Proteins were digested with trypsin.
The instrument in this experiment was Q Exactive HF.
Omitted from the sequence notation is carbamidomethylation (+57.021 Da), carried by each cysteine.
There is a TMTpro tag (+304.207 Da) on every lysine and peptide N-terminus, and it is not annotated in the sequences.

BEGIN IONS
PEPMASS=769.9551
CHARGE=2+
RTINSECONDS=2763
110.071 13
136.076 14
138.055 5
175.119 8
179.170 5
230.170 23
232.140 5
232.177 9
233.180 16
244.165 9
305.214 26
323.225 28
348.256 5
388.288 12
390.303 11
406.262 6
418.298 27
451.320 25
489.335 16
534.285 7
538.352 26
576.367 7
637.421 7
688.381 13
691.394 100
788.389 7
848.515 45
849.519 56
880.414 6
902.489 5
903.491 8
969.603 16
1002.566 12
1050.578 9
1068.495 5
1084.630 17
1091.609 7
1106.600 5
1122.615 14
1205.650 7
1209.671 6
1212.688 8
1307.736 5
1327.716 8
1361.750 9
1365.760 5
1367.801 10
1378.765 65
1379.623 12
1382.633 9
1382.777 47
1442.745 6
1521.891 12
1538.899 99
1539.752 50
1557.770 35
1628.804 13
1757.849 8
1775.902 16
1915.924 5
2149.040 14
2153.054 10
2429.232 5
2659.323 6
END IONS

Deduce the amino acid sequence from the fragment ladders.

The precursor is at m/z 769.9551, its charge is 2+, and its neutral mass is 1537.896 Da.

y series from the C-terminal end, starting value H2O + H+ (19.018):
y1 451.320: +432.302 = K(+304.21)
y2 538.352: +87.032 = S
y3 637.421: +99.069 = V
y5 848.515: +211.094 = a gap that may be N + P (this step gives no order)
y7 1050.578: +202.063 = a gap that may be A + M, or D + S (this step gives no order)
MH+ minus the last y ion: 488.32 = a gap that may be A + L/I, after taking off the terminal +304.21 (this step gives no order)

Reading the b ions from the N-terminus, with a proton (1.007) as the start:
b1 418.298: +417.291 = L/I with the terminal +304.21
b2 489.335: +71.037 = A
b3 576.367: +87.032 = S
b4 691.394: +115.027 = D
b6 902.489: +211.095 = a gap that may be N + P (this step gives no order)
Delta (MH+ - H2O - last b): 618.40 = a gap (residues unknown)

These singly charged ions give only part of the sequence: LASD[gap 211.095]VSK. Mass does not tell L from I, so L stands for either.

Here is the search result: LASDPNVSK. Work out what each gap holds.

PN accounts for the 211.095 gap (calc. 211.096).
Its calculated mass is 1537.896 Da, and the precursor gives 1537.896.

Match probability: 99%
Assigned peaks: 305.214 -> tag ion; 390.303 -> a1; 418.298 -> b1; 451.320 -> y1; 489.335 -> b2; 538.352 -> y2; 576.367 -> b3; 637.421 -> y3; 691.394 -> b4; 848.515 -> y5; 902.489 -> b6; 1050.578 -> y7; 1538.899 -> precursor